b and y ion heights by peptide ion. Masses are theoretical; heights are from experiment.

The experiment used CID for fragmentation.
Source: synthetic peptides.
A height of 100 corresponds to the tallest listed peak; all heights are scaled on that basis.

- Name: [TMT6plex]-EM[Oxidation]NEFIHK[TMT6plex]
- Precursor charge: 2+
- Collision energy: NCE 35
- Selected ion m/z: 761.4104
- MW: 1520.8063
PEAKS
* [359.213,28.0] = b(1)
* [376.276,86.0] = y(1)
* [451.768,2.0] = y(5)²⁺
* [506.248,6.0] = b(2)
* [508.790,1.0] = y(6)²⁺
* [513.335,100.0] = y(2)
* [573.776,6.0] = b(7)²⁺
* [582.308,11.0] = y(7)²⁺
* [620.291,8.0] = b(3)
* [626.419,32.0] = y(3)
* [749.334,19.0] = b(4)
* [773.487,42.0] = y(4)
* [896.402,27.0] = b(5)
* [902.530,12.0] = y(5)
* [1009.486,55.0] = b(6)
* [1016.573,15.0] = y(6)
* [1146.545,42.0] = b(7)
* [1163.608,14.0] = y(7)
//

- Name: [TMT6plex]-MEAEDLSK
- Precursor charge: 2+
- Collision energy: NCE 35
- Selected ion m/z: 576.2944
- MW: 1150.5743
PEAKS
* [234.145,18.0] = y(2)
* [331.671,9.0] = y(6)²⁺
* [347.229,31.0] = y(3)
* [361.211,3.0] = b(1)
* [396.193,3.0] = y(7)²⁺
* [462.256,22.0] = y(4)
* [490.253,21.0] = b(2)
* [561.290,21.0] = b(3)
* [591.298,7.0] = y(5)
* [662.336,8.0] = y(6)
* [690.333,19.0] = b(4)
* [791.378,2.0] = y(7)
* [805.360,100.0] = b(5)
* [918.444,38.0] = b(6)
* [1005.476,32.0] = b(7)
//

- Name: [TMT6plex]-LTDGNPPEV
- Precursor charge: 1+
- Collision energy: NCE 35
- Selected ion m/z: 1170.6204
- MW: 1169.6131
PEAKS
* [343.254,2.0] = b(1)
* [441.234,11.0] = y(4)
* [444.302,3.0] = b(2)
* [559.329,50.0] = b(3)
* [616.350,8.0] = b(4)
* [730.393,100.0] = b(5)
* [827.446,17.0] = b(6)
* [828.373,2.0] = y(8)
* [924.499,1.0] = b(7)
* [1053.541,23.0] = b(8)
//

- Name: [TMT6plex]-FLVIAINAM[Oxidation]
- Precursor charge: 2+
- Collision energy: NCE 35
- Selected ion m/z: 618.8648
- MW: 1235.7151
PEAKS
* [237.090,11.0] = y(2)
* [351.133,32.0] = y(3)
* [377.239,5.0] = b(1)
* [464.217,15.0] = y(4)
* [490.323,5.0] = b(2)
* [535.254,23.0] = y(5)
* [589.391,16.0] = b(3)
* [648.339,8.0] = y(6)
* [702.475,20.0] = b(4)
* [747.407,5.0] = y(7)
* [773.512,30.0] = b(5)
* [860.491,100.0] = y(8)
* [886.596,74.0] = b(6)
* [1000.639,27.0] = b(7)
* [1071.676,36.0] = b(8)
//

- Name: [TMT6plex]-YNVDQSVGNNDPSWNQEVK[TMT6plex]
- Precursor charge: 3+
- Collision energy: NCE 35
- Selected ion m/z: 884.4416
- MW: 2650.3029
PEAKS
* [366.726,2.9] = y(4)²⁺
* [376.276,52.9] = y(1)
* [423.748,2.9] = y(5)²⁺
* [475.344,32.3] = y(2)
* [507.276,5.9] = b(2)
* [516.787,5.9] = y(6)²⁺
* [604.387,26.5] = y(3)
* [606.345,14.7] = b(3)
* [608.830,100.0] = y(8)²⁺
* [666.343,20.6] = y(9)²⁺
* [721.372,11.8] = b(4)
* [723.365,17.7] = y(10)²⁺
* [732.445,26.5] = y(4)
* [780.386,11.8] = y(11)²⁺
* [808.897,79.4] = y(12)²⁺
* [846.488,61.8] = y(5)
* [849.430,32.3] = b(5)
* [858.431,14.7] = y(13)²⁺
* [901.947,2.9] = y(14)²⁺
* [936.462,17.7] = b(6)
* [965.976,2.9] = y(15)²⁺
* [1023.490,8.8] = y(16)²⁺
* [1032.568,11.8] = y(6)
* [1035.531,82.4] = b(7)
* [1073.024,5.9] = y(17)²⁺
* [1092.552,8.8] = b(8)
* [1119.600,5.9] = y(7)
* [1130.046,14.7] = y(18)²⁺
* [1206.595,11.8] = b(9)
* [1216.652,44.1] = y(8)
* [1320.638,11.8] = b(10)
* [1331.679,5.9] = y(9)
* [1435.665,38.2] = b(11)
* [1805.829,2.9] = b(14)
//

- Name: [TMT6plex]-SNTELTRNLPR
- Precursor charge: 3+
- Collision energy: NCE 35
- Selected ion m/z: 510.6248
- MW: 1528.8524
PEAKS
* [175.119,6.5] = y(1)
* [272.172,10.8] = y(2)
* [317.202,4.3] = b(1)
* [328.204,2.1] = y(5)²⁺
* [378.727,16.1] = y(6)²⁺
* [385.256,10.8] = y(3)
* [431.245,15.1] = b(2)
* [435.269,100.0] = y(7)²⁺
* [499.299,40.9] = y(4)
* [499.791,17.2] = y(8)²⁺
* [516.288,5.4] = b(7)²⁺
* [532.293,14.0] = b(3)
* [550.315,6.5] = y(9)²⁺
* [573.309,36.5] = b(8)²⁺
* [607.336,87.1] = y(10)²⁺
* [629.851,37.6] = b(9)²⁺
* [655.400,5.4] = y(5)
* [661.335,61.3] = b(4)
* [678.378,39.8] = b(10)²⁺
* [756.448,2.1] = y(6)
* [774.419,11.8] = b(5)
* [875.467,3.2] = b(6)
//

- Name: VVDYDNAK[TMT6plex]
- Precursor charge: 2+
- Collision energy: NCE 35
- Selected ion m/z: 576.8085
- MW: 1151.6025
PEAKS
* [199.144,5.0] = b(2)
* [314.171,9.0] = b(3)
* [376.276,100.0] = y(1)
* [420.227,4.0] = y(5)²⁺
* [447.313,19.0] = y(2)
* [477.234,18.0] = b(4)
* [527.274,6.0] = y(7)²⁺
* [561.356,30.0] = y(3)
* [592.261,7.0] = b(5)
* [676.383,25.0] = y(4)
* [706.304,6.0] = b(6)
* [777.341,13.0] = b(7)
* [839.446,12.0] = y(5)
* [954.473,22.0] = y(6)
//

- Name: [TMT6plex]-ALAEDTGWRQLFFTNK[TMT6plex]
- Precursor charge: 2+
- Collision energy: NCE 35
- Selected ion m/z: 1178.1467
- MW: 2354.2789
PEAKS
* [376.276,13.7] = y(1)
* [414.291,8.2] = b(2)
* [485.328,6.8] = b(3)
* [490.319,8.2] = y(2)
* [591.366,20.5] = y(3)
* [614.371,8.2] = b(4)
* [615.327,2.7] = b(9)²⁺
* [729.398,56.2] = b(5)
* [738.435,20.5] = y(4)
* [763.427,5.5] = y(10)²⁺
* [813.951,100.0] = y(11)²⁺
* [830.446,5.5] = b(6)
* [871.465,20.5] = y(12)²⁺
* [882.967,4.1] = b(13)²⁺
* [885.503,31.5] = y(5)
* [887.467,6.8] = b(7)
* [933.491,8.2] = b(14)²⁺
* [935.986,4.1] = y(13)²⁺
* [971.505,2.7] = y(14)²⁺
* [990.512,4.1] = b(15)²⁺
* [998.587,15.1] = y(6)
* [1028.047,12.3] = y(15)²⁺
* [1073.547,9.6] = b(8)
* [1126.646,26.0] = y(7)
* [1229.648,13.7] = b(9)
* [1282.747,13.7] = y(8)
* [1357.706,5.5] = b(10)
* [1468.826,8.2] = y(9)
* [1470.790,16.4] = b(11)
* [1525.848,13.7] = y(10)
* [1617.859,21.9] = b(12)
* [1626.895,69.9] = y(11)
* [1741.922,8.2] = y(12)
* [1764.927,9.6] = b(13)
* [1865.975,9.6] = b(14)
* [1870.965,2.7] = y(13)
* [1942.002,2.7] = y(14)
* [1980.018,12.3] = b(15)
//

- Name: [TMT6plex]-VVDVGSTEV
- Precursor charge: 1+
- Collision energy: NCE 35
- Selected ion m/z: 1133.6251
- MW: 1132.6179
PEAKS
* [329.239,6.0] = b(1)
* [428.307,16.0] = b(2)
* [543.334,100.0] = b(3)
* [591.298,2.0] = y(6)
* [642.402,40.0] = b(4)
* [699.424,22.0] = b(5)
* [786.456,24.0] = b(6)
* [805.394,2.0] = y(8)
* [887.504,24.0] = b(7)
* [1016.546,83.0] = b(8)
//

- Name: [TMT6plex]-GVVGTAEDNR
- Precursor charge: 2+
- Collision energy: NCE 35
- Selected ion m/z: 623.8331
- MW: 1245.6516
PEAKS
* [287.192,4.0] = b(1)
* [289.162,60.0] = y(2)
* [353.162,2.0] = y(6)²⁺
* [386.260,11.0] = b(2)
* [404.189,8.0] = y(3)
* [480.741,1.0] = y(9)²⁺
* [485.328,13.0] = b(3)
* [533.231,3.0] = y(4)
* [542.350,18.0] = b(4)
* [604.269,21.0] = y(5)
* [643.398,9.0] = b(5)
* [705.316,1.0] = y(6)
* [714.435,6.0] = b(6)
* [762.338,10.0] = y(7)
* [843.477,20.0] = b(7)
* [861.406,12.0] = y(8)
* [958.504,100.0] = b(8)
* [960.474,18.0] = y(9)
* [1072.547,5.0] = b(9)
//

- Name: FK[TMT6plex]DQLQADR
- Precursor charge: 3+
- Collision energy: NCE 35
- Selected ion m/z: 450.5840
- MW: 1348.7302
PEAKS
* [175.119,10.0] = y(1)
* [245.124,5.0] = y(4)²⁺
* [253.170,3.0] = b(2)²⁺
* [290.146,6.0] = y(2)
* [301.666,12.0] = y(5)²⁺
* [310.684,19.0] = b(3)²⁺
* [361.183,49.0] = y(3)
* [365.696,13.0] = y(6)²⁺
* [374.713,42.0] = b(4)²⁺
* [423.209,36.0] = y(7)²⁺
* [431.255,52.0] = b(5)²⁺
* [489.242,100.0] = y(4)
* [495.285,28.0] = b(6)²⁺
* [505.334,39.0] = b(2)
* [530.803,5.0] = b(7)²⁺
* [588.317,14.0] = b(8)²⁺
* [601.838,7.0] = y(8)²⁺
* [602.326,49.0] = y(5)
* [620.361,12.0] = b(3)
* [730.384,3.0] = y(6)
* [748.419,10.0] = b(4)
* [845.411,2.0] = y(7)
* [861.503,4.0] = b(5)
//

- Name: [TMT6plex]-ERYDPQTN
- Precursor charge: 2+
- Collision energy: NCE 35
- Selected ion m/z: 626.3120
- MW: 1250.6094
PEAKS
* [234.108,2.0] = y(2)
* [359.213,3.0] = b(1)
* [362.167,2.0] = y(3)
* [397.206,68.0] = b(4)²⁺
* [445.732,2.0] = b(5)²⁺
* [447.209,3.0] = y(7)²⁺
* [459.220,44.0] = y(4)
* [509.761,9.0] = b(6)²⁺
* [515.314,2.0] = b(2)
* [560.285,12.0] = b(7)²⁺
* [574.247,3.0] = y(5)
* [793.404,100.0] = b(4)
* [893.411,2.0] = y(7)
* [1018.516,4.0] = b(6)
//